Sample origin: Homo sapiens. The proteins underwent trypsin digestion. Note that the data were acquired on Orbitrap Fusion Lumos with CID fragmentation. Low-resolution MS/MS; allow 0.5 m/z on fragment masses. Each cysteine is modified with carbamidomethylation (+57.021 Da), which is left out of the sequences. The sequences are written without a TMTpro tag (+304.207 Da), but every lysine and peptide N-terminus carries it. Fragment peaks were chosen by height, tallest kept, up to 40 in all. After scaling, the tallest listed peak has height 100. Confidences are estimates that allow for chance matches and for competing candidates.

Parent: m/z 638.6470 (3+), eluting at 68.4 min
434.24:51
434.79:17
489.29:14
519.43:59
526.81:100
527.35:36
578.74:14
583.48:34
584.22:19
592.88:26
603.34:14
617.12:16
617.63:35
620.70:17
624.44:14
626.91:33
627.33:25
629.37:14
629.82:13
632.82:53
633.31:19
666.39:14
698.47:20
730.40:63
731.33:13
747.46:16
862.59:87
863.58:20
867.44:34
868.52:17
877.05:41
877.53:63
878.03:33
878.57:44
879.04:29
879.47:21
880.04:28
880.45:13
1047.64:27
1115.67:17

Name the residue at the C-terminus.
R = arginine.

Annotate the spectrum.
- 583.48: y4
- 730.40: y5
- 867.44: y6
- 434.24: y6(2+)
- 526.81: y8(2+)
- 698.47: y11(2+)
- 519.43: b2
- 747.46: b4
- 862.59: b5
- 1047.64: b7
- 592.88: b8(2+)
- 666.39: b9(2+)
- 489.29: y7-18(2+)
- 632.82: precursor-18(3+)
- 731.33: y5 13C
- 863.58: b5 13C
- 868.52: y6 13C

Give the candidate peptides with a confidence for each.
1. TIPMDGQHFCFTR: 99%